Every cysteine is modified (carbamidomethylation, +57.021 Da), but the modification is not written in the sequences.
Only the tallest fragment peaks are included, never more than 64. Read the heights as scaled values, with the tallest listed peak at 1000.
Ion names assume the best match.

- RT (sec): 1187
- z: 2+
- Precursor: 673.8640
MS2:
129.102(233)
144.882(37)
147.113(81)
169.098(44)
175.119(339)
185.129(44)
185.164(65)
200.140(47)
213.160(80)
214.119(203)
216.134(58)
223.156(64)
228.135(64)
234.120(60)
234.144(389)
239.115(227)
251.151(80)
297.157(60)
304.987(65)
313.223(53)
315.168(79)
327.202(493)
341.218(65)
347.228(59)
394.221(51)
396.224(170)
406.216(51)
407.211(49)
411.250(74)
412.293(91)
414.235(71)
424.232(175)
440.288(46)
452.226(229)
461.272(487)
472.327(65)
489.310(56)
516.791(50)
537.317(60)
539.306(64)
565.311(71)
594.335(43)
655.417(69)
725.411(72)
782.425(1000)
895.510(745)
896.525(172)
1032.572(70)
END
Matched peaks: y1 175.12, y3 411.25, y4 539.31, y6 725.41, y7 782.43, y8 895.51, y9 1032.57, y9^2 516.79, b2 214.12, b3 315.17, b4 452.23, b5 565.31, y3-NH3 394.22, b3-H2O 297.16, a4 424.23, a5 537.32, internal VQ-CO 200.14, internal HL-CO 223.16, internal VQ 228.14, internal TH 239.12, internal HL 251.15
Sequence: VNTHLGSVQHVR
Probability: 99%
Chemical formula: C57H95N21O17 | Calculated mass: 1345.7215 Da | Share of listed intensity explained: 54% | Backbone bonds with an ion: 8 of 11 | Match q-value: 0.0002 | Protein: tRNA (cytosine(72)-C(5))-methyltransferase NSUN6 (Nsun6, Q7TS68) | Observed mass: 1345.713 Da | Residues whose order the peaks leave open: V1-N2, S7-V8, H10-V11

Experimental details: This one is from Mus musculus. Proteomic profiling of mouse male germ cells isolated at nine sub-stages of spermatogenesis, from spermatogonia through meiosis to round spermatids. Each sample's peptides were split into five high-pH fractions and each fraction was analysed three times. Sample details: material: male germ cells; fraction: fraction 4. The peptides come from proteins digested with trypsin. The instrument in this experiment was Q Exactive HF; ions were fragmented by HCD.